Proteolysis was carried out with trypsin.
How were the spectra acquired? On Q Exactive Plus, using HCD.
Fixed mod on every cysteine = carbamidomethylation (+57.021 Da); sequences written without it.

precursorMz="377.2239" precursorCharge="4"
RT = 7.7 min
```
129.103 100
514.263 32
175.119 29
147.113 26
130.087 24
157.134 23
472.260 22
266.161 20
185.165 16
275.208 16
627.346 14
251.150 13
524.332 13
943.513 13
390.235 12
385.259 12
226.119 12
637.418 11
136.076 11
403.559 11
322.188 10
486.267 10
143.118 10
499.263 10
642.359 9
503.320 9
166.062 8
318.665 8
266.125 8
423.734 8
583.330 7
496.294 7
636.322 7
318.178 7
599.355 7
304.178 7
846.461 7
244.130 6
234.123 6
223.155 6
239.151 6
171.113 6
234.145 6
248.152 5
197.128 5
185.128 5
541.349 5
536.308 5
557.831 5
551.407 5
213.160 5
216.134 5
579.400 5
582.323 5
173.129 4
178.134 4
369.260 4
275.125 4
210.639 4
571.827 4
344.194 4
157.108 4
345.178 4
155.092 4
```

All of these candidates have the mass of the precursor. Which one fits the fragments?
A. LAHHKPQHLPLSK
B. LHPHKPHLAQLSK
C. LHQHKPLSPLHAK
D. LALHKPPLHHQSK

The peptide is LALHKPPLHHQSK (D). Counting the matched b and y ions gives 4 for A, 4 for B, 2 for C and 12 for D.

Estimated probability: 0.99
Identified fragments:
| m/z | ion |
|---|---|
| 129.103 | y1-H2O |
| 130.087 | y1-NH3 |
| 147.113 | y1 |
| 157.134 | a2 |
| 185.128 | b2 |
| 216.134 | y2-H2O |
| 234.145 | y2 |
| 318.665 | y5^2 |
| 322.188 | internal ALH |
| 344.194 | y3-H2O |
| 345.178 | y3-NH3 |
| 403.559 | y10^3 |
| 423.734 | y7^2 |
| 472.260 | y8^2 |
| 499.263 | y4 |
| 536.308 | y9^2 |
| 636.322 | y5 |
| 846.461 | y7 |
| 943.513 | y8 |
Apparently also in the isolation window: VREELIDKK (3+), giving y2 275.208, y3 390.235, y4 503.320, b4 514.263, b5 627.346